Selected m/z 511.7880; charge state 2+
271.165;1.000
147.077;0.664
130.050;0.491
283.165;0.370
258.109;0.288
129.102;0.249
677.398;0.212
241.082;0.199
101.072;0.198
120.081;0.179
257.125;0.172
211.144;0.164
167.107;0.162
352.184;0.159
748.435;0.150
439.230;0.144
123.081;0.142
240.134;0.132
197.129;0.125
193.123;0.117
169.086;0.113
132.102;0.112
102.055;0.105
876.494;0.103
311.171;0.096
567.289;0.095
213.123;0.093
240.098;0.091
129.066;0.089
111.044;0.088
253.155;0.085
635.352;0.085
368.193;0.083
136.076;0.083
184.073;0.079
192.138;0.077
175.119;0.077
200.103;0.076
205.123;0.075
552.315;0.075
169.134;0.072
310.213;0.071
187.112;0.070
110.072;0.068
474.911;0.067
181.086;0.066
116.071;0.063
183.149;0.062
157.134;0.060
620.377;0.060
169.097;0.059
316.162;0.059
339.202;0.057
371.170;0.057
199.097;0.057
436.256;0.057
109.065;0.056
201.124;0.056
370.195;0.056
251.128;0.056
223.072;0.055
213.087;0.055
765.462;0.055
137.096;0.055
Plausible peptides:
1) IPVPAAAGAQQ (99%)
Modified residues: none
Calculated monoisotopic mass: 1021.5556 Da
Precursor error: +5.7 ppm
Intensity explained: 39%
Backbone bonds with an ion: 6 of 10
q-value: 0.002
Order not shown by the fragments: I1-P2, P4-A7
Fragment ions: {"immonium Q": 101.072, "y1-H2O": 129.066, "y1-NH3": 130.050, "y1": 147.077, "a2": 183.149, "internal AAG": 200.103, "b2": 211.144, "internal PAA": 240.134, "y2-H2O": 257.125, "y2-NH3": 258.109, "b3": 310.213, "internal PAAA": 311.171, "internal VPAA": 339.202, "internal PAAAG": 368.193, "internal PVPAA": 436.256, "internal PAAAGA": 439.230, "b7": 620.377, "b8": 677.398, "b9": 748.435, "b10": 876.494}

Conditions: The sample was prepared from Mus musculus. The sample: material: brain; strain: C57BL/KS; genotype: Lepr db/+; health: lean control; time: age 15 weeks. Data were acquired on peptides that had not been treated with a protease. Method used for fragmentation: HCD.